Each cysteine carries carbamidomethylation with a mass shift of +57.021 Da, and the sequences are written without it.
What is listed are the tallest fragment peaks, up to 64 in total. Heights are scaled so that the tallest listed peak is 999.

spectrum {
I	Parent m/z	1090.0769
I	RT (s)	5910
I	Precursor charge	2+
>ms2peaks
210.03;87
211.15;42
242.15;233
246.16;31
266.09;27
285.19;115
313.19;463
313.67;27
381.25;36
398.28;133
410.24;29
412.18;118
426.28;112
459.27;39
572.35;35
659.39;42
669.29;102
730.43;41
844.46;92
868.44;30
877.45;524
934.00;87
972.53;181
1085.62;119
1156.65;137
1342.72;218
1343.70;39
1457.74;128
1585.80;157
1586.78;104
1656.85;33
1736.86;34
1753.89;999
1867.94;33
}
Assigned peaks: y2 = 246.16; y4 = 459.27; y5 = 572.35; y6 = 659.39; y7 = 730.43; y8 = 844.46; y9 = 972.53; y10 = 1085.62; y11 = 1156.65; y13 = 1342.72; y16 = 1585.80; y17 = 1656.85; y18 = 1753.89; y18++ = 877.45; y19++ = 934.00; b3 = 242.15; b4 = 313.19; b5 = 426.28; y18-NH3 = 1736.86; y18-H2O++ = 868.44; a4 = 285.19; a5 = 398.28; int(LP) = 211.15; int(PADAG) = 412.18
Top hit: ALGALPADAGGEAIQNASLNVAR
Chance of being right: 99%
PTMs: none; Calculated mass: 2178.1393 Da; Specificity: one end was not made by the enzyme; Residues the ladder does not order: A1-G3, D8-G10, G11-E12, N20-V21, A22-R23

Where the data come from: The protease here was trypsin. Run on Q Exactive.